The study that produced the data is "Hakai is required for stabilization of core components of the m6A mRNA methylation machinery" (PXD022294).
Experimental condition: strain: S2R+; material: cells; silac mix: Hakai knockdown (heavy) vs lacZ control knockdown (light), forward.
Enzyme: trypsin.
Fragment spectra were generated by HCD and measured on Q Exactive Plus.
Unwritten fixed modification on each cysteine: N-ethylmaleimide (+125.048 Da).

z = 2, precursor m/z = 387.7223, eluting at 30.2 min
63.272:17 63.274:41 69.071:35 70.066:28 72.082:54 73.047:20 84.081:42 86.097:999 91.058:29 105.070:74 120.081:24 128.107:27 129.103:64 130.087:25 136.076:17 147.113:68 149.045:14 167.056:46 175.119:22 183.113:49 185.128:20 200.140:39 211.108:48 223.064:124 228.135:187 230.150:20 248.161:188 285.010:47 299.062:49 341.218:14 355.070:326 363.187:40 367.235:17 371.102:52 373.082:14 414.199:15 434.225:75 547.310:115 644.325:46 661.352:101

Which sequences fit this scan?
INLADTK
Probability correct: 99%

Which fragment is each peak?
y(1) at 147.113; y(2) at 248.161; y(3) at 363.187; y(4) at 434.225; y(5) at 547.310; y(6) at 661.352; b(2) at 228.135; b(3) at 341.218; y(1)-H2O at 129.103; y(1)-NH3 at 130.087; y(2)-H2O at 230.150; y(6)-NH3 at 644.325; b(2)-NH3 at 211.108; a(2) at 200.140; internal LA at 185.128; internal NLAD at 414.199; immonium K-NH3 at 84.081; immonium L/I at 86.097

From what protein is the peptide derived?
Nicalin (CG4972, Q8MZ34), residues 361 to 367; the same sequence is also encoded elsewhere (other genes: 1).

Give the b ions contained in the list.
b2 and b3.

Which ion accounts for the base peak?
The ion immonium L/I accounts for m/z 86.097: the immonium ion of leucine or isoleucine.